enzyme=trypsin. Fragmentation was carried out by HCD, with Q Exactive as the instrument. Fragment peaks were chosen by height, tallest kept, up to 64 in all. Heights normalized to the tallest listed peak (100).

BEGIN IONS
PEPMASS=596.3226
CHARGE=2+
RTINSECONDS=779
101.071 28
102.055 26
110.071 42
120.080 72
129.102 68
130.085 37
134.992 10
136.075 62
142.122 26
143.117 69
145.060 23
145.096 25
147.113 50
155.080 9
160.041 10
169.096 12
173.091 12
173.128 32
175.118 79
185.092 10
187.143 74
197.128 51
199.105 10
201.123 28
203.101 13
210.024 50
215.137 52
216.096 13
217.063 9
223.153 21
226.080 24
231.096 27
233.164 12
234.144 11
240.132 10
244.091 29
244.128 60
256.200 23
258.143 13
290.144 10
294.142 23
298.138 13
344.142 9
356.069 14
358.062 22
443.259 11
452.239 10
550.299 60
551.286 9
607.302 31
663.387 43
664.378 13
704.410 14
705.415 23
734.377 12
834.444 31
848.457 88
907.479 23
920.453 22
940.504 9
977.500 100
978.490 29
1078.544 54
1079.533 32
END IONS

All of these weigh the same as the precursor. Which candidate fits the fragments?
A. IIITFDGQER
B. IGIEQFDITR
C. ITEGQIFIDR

Option C.

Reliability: almost certain
Interpreted peaks: y8+ 977.50, y7+ 848.46, y1+ 175.12, a2+ 187.14, imm. F 120.08, y4+ 550.30, y9+ 1078.54, b2+ 215.14, b2-H2O+ 197.13, y5+ 663.39, imm. Q 101.07, imm. E 102.06, y2+ 290.14